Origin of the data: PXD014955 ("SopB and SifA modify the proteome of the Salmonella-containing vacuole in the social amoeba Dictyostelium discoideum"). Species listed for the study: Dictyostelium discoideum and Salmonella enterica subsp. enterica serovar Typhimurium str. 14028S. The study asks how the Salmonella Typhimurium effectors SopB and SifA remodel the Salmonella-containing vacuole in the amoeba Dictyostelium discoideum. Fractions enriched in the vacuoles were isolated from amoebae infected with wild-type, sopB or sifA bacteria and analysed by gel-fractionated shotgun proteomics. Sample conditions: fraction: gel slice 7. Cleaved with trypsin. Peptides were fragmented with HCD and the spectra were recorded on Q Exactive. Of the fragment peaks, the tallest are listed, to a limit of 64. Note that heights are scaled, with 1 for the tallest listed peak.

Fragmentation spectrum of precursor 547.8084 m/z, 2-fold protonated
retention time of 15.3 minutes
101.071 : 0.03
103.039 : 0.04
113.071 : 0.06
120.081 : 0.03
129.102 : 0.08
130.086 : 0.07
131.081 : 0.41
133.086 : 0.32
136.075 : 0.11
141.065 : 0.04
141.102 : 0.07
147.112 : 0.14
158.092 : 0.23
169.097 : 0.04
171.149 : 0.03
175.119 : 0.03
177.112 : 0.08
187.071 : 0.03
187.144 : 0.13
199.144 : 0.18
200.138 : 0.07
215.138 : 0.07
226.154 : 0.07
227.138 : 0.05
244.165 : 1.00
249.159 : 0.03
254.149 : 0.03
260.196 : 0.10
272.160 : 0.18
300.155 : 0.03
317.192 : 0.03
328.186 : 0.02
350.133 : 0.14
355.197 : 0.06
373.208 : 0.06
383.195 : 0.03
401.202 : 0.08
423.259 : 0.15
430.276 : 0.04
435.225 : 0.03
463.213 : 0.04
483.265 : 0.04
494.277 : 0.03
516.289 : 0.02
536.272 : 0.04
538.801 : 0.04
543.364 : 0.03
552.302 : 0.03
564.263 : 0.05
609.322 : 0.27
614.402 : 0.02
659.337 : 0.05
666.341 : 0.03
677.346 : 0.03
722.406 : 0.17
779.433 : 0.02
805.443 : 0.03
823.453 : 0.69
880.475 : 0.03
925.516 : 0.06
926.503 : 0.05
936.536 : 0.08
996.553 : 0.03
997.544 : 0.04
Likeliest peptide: (cam)-TLTLGEYLK [leaning]
Fragment ions: 244.165 -> a2, 823.453 -> y7, 131.081 -> a1, 609.322 -> y5, 272.160 -> b2, 722.406 -> y6, 423.259 -> y3, 147.112 -> y1, 350.133 -> int(GEY), 187.144 -> int(LT-CO), 136.075 -> Imm-Y, 260.196 -> y2, 936.536 -> y8, 129.102 -> y1-H2O, 401.202 -> int(TLGE), 130.086 -> y1-NH3, 215.138 -> int(LT), 373.208 -> b3, 355.197 -> b3-H2O, 538.801 -> precursor-H2O 2+, 300.155 -> int(LGE), 254.149 -> b2-H2O, 805.443 -> y7-H2O, 552.302 -> y4, 187.071 -> int(GE)